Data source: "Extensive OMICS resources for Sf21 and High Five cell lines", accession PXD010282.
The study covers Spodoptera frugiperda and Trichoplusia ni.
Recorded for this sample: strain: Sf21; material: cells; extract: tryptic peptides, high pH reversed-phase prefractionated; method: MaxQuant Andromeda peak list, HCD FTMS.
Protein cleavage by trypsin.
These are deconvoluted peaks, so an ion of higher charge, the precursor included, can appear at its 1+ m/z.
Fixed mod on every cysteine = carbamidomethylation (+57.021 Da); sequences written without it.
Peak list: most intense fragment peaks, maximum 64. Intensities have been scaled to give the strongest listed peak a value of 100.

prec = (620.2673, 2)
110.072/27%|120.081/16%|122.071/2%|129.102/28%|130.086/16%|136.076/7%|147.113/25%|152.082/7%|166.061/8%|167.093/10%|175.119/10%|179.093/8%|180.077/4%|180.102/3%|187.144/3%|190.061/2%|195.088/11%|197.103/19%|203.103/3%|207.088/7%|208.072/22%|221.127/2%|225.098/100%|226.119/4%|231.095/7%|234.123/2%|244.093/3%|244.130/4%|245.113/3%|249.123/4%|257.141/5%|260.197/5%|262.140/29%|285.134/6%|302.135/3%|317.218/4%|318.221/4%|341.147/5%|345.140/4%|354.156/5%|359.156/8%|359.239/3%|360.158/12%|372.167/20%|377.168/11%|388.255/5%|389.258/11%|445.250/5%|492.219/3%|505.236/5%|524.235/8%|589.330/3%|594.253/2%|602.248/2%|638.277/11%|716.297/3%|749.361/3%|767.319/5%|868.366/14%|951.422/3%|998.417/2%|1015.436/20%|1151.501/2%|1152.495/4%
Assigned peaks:
110.07	imm(H)
120.08	imm(F)
129.10	y1-H2O
130.09	y1-NH3
147.11	y1
197.10	a2
203.10	internal TE-CO
207.09	b2-H2O
221.13	internal FT-CO
225.10	b2
231.10	internal TE
244.09	internal EN
244.13	y2-H2O
245.11	y2-NH3
249.12	internal FT
257.14	internal HF-CO
262.14	y2
285.13	internal HF
345.14	internal TEN
354.16	b3-H2O
359.16	y3-H2O
372.17	b3
377.17	y3
524.24	y4
638.28	y5
716.30	b6
767.32	y6
868.37	y7
998.42	y8-NH3
1015.44	y8
1152.50	y9
Candidate sequences:
1. SHFTENFDDK, secure, 99%
Theoretical neutral mass: 1238.5204 Da
Intensity explained: 70%
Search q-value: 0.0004
Neutral mass: 1238.520 Da
Order taken from the database: none